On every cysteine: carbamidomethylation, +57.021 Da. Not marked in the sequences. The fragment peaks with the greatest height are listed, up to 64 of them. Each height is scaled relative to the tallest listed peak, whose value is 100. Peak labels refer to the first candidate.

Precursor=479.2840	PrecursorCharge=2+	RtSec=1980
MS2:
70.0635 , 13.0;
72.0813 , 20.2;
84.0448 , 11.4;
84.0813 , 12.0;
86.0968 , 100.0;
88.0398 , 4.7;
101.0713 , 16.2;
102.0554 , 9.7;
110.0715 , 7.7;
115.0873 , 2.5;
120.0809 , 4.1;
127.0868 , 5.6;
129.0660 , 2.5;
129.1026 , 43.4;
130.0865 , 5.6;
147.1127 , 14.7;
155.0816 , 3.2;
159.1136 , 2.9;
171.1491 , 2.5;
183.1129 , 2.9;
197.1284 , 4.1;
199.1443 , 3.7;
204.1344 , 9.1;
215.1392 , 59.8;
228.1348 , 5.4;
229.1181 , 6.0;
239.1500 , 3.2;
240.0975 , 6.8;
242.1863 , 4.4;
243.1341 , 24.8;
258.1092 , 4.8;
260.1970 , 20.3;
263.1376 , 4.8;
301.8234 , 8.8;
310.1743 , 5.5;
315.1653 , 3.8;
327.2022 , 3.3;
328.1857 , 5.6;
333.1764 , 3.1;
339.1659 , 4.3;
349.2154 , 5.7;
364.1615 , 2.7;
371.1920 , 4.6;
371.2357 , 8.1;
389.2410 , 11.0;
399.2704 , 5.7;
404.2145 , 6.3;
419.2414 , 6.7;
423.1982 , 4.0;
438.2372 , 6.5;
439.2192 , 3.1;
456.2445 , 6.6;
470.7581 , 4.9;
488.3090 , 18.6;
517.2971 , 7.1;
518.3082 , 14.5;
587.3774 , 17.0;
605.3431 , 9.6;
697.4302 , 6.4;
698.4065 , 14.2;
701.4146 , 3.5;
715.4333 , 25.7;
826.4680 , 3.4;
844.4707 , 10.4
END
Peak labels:
* 72.0813 = imm. V
* 84.0448 = imm. E-H2O
* 84.0813 = imm. K-NH3
* 86.0968 = imm. L/I
* 101.0713 = imm. Q
* 102.0554 = imm. E
* 129.1026 = y1-H2O
* 130.0865 = y1-NH3
* 147.1127 = y1
* 171.1491 = int. VV-CO
* 199.1443 = int. VV
* 215.1392 = a2
* 228.1348 = int. QV
* 229.1181 = int. VE
* 240.0975 = int. EQ-H2O
* 242.1863 = y2-H2O
* 243.1341 = b2
* 258.1092 = int. EQ
* 260.1970 = y2
* 310.1743 = int. VVE-H2O
* 327.2022 = int. QVV
* 328.1857 = int. VVE
* 349.2154 = y6-H2O^2
* 371.1920 = b3
* 389.2410 = y3
* 456.2445 = int. EQVV
* 488.3090 = y4
* 587.3774 = y5
* 697.4302 = y6-H2O
* 698.4065 = y6-NH3
* 715.4333 = y6
* 826.4680 = y7-H2O
* 844.4707 = y7
Call: LEQVVELK 99%
PTMs: none
Formula: C43H76N10O14
Matched intensity: 75%
Bond coverage: 7 of 7
From protein: UDP-glucose:glycoprotein glucosyltransferase (SMACR_03536, A0A8S9A3Y6)
Residues: 1474-1481
Species: Sordaria macrospora

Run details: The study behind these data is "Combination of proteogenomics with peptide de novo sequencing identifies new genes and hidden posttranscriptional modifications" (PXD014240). Biological source: Sordaria macrospora. The proteins were cleaved with trypsin.